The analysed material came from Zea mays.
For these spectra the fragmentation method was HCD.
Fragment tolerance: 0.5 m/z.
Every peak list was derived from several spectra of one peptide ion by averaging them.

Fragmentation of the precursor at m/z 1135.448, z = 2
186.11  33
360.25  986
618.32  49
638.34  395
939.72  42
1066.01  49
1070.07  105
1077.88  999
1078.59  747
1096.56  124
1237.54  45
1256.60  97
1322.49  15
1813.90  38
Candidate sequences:
  FREKGDS[Phospho]DEEEDDYDGKR [60%]
  something unlisted [40%]
Fragment matches:
360.25	y3+
618.32	b5+
638.34	y5+
1237.54	y10-H2O+
1256.60	b10-NH3+